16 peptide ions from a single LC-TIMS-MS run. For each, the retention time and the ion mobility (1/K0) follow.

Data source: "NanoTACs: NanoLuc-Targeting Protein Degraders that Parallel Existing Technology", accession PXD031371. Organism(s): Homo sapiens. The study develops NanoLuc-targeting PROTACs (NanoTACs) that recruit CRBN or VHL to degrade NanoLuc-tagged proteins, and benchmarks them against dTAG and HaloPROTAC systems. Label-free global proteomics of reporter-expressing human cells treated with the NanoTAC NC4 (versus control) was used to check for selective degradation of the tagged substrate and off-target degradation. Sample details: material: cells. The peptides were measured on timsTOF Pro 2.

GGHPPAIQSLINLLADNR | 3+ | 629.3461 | 103.5 min | 0.874
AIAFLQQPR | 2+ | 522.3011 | 65.6 min | 0.838
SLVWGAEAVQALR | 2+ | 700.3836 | 92.0 min | 0.959
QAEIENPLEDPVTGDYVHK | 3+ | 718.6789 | 79.3 min | 0.940
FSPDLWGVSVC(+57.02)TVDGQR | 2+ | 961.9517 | 96.3 min | 1.098
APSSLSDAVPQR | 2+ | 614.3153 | 48.6 min | 0.897
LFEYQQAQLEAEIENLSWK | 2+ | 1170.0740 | 110.3 min | 1.239
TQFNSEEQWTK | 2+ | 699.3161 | 52.2 min | 0.927
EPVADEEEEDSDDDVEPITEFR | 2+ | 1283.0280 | 84.9 min | 1.231
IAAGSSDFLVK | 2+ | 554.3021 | 61.4 min | 0.856
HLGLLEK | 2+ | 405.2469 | 41.0 min | 0.784
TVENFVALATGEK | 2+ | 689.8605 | 85.6 min | 0.957
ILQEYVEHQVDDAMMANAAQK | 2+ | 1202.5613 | 87.8 min | 1.300
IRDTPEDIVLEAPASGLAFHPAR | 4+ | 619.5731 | 90.8 min | 0.901
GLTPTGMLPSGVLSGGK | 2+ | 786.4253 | 90.1 min | 1.015
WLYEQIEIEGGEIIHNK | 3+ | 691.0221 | 96.8 min | 0.944